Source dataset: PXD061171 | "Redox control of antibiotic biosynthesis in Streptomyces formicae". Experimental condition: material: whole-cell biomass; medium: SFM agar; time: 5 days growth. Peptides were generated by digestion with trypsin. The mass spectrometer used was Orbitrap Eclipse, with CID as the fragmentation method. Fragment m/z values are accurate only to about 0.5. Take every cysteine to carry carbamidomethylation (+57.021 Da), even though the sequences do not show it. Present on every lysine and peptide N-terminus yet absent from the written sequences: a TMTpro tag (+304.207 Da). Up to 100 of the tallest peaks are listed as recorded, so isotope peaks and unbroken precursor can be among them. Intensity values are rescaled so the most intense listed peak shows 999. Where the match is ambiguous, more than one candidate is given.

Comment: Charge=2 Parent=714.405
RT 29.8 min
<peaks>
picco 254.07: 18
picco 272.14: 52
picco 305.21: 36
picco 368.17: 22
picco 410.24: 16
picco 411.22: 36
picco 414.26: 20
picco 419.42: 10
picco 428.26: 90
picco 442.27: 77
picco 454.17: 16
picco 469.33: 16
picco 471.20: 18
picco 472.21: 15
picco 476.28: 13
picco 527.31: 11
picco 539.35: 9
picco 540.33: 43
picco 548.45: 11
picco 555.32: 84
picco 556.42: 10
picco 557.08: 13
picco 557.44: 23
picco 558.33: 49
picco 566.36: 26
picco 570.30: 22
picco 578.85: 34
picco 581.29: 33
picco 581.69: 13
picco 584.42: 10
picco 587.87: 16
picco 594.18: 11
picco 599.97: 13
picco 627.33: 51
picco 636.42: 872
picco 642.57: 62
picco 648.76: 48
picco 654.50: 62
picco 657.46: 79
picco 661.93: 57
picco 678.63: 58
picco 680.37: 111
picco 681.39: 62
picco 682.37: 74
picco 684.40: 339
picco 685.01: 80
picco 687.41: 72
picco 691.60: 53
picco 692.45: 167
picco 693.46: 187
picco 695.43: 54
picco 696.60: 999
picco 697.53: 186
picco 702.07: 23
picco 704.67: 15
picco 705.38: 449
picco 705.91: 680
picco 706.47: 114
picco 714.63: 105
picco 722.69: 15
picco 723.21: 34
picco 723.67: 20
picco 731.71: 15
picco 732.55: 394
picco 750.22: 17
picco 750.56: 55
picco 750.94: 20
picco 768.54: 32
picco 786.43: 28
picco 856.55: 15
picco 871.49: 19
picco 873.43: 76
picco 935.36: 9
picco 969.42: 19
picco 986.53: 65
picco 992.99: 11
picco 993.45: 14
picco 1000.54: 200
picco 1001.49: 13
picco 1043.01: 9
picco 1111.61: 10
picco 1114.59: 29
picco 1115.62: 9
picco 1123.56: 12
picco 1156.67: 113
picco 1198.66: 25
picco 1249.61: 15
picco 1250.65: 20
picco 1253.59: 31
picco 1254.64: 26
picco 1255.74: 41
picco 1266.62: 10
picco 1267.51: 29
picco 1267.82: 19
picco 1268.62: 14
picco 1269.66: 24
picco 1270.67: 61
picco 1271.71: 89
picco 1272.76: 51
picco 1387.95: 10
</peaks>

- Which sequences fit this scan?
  {"HISGTAERPR": 0.99}

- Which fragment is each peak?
  272.14 (y2), 411.22 (y3-17), 428.26 (y3), 442.27 (b1), 540.33 (y4-17), 555.32 (b2), 556.42 (b2 13C), 557.44 (y4), 682.37 (b4-17), 705.38 (p-18^2), 768.54 (y7-18), 786.43 (y7), 873.43 (y8), 986.53 (y9), 1000.54 (b7), 1001.49 (b7 13C), 1156.67 (b8), 1253.59 (b9), 1254.64 (b9 13C)

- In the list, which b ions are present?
  b1, b2, b7, b8 and b9.

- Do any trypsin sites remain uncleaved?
  The peptide contains none.

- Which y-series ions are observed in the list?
  y2, y3, y4, y7, y8 and y9.

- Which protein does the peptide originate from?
  Large ribosomal subunit protein uL18 (rplR, A0A291QDP9), residues 28 to 37.